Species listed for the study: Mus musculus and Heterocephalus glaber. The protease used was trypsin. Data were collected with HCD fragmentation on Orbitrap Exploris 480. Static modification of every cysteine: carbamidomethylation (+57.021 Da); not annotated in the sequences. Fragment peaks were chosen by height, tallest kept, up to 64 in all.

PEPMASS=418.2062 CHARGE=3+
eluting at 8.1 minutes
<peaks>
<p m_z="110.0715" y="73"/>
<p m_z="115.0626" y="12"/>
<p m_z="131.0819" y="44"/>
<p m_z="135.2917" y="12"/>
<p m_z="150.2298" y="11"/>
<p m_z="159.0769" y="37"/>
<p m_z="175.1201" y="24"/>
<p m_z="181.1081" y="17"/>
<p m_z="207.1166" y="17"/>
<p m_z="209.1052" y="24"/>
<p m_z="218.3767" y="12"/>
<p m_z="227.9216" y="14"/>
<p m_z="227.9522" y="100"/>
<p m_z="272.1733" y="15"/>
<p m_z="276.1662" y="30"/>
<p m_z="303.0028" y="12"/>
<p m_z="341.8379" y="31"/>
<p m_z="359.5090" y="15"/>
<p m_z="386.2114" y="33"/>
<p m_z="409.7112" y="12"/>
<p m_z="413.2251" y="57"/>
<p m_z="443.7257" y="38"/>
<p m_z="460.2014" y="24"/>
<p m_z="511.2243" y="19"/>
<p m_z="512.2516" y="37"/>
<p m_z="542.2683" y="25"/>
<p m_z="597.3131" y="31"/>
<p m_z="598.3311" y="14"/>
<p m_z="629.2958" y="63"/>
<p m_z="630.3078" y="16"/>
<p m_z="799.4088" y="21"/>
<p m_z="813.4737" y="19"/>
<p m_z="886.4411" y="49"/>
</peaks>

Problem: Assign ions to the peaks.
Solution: [(110.07, "imm. H"), (629.30, "y5"), (413.23, "y3"), (886.44, "y8"), (131.08, "a2"), (443.73, "y8^2"), (159.08, "b2"), (512.25, "y9^2"), (341.84, "y9^3"), (276.17, "y2"), (542.27, "y4"), (175.12, "y1"), (209.11, "internal AH"), (799.41, "y7"), (511.22, "b6"), (181.11, "internal AH-CO"), (207.12, "y3^2")]

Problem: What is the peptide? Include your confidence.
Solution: SAAHSGLSEHTR (confident)